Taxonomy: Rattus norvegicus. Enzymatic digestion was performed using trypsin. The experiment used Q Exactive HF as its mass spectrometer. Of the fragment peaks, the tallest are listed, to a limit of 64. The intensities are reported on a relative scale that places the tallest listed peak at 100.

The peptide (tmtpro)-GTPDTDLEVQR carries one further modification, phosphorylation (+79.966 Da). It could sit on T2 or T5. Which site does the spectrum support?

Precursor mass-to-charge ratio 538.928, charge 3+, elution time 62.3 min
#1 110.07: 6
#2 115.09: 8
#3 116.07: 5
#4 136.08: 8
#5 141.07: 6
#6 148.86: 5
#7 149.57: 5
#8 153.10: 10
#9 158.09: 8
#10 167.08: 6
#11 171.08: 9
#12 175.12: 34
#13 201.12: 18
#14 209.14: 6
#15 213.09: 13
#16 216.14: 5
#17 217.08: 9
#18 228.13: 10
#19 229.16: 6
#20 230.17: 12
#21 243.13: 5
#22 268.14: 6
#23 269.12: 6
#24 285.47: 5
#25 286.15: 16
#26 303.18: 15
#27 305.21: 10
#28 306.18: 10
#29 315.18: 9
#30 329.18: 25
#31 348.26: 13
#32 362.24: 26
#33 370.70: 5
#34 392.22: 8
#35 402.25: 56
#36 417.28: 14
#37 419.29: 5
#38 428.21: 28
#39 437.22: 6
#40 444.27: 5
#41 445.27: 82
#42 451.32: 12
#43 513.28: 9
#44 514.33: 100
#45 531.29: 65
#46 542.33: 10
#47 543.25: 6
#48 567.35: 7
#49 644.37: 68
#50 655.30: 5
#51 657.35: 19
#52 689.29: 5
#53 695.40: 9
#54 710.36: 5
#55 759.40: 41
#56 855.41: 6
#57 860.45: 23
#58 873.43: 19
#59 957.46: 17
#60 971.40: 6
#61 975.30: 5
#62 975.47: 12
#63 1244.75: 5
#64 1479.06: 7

The location is T2: (tmtpro)-GT(ph)PDTDLEVQR. The modification must be on T2, not on T5, to fit b2 at 543.25, y7 at 860.45 and y8 at 975.47.

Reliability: 0.99
Peak assignments: 158.09 is y1-NH3 | 175.12 is y1 | 213.09 is internal PD | 217.08 is internal DT | 228.13 is internal VQ | 243.13 is internal LE | 286.15 is y2-NH3 | 303.18 is y2 | 305.21 is tag ion | 362.24 is b1 | 402.25 is y3 | 445.27 is b2-H3PO4 | 513.28 is y4-H2O | 531.29 is y4 | 542.33 is b3-H3PO4 | 543.25 is b2 | 644.37 is y5 | 657.35 is b4-H3PO4 | 759.40 is y6 | 860.45 is y7 | 873.43 is b6-H3PO4 | 957.46 is y8-H2O | 971.40 is b6 | 975.47 is y8